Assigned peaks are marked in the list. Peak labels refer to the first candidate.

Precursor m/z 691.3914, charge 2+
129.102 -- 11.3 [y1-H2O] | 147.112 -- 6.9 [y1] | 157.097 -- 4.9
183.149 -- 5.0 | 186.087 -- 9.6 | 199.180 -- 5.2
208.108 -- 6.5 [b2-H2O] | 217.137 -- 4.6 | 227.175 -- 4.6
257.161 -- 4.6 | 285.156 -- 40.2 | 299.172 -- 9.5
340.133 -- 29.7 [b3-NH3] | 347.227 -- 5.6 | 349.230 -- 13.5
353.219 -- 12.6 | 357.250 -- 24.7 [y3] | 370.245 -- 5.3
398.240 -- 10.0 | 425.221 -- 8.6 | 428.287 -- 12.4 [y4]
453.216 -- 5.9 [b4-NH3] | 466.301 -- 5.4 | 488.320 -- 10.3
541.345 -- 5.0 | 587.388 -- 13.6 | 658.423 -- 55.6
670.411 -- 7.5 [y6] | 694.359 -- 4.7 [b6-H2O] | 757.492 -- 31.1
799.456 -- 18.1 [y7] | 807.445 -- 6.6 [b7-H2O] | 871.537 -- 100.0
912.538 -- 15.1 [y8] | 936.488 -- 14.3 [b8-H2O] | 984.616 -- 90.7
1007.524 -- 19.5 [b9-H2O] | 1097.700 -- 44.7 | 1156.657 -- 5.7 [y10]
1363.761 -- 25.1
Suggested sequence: QPMLLELEAPLK (confidence 0.99)
Modified residues: none | Monoisotopic mass: 1380.7687 Da | Neutral mass: 1380.768 Da
Likely co-fragmented peptide: VGQLLNVAVTVIR/2 at m/z 691.43, with b2 157.097, b3 285.156, b4 398.240, y4 488.320, y5 587.388, y6 658.423, y7 757.492, y8 871.537, y9 984.616, y10 1097.700

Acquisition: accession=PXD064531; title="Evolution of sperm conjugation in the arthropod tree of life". The sample: organism: Cuerna striata; material: spermatostyles (pooled from several males); extract: SDS-PAGE gel slice, in-gel tryptic digest; fraction: gel slice 2. The peptides result from digestion with trypsin. What were the spectra measured on? Orbitrap Fusion Lumos.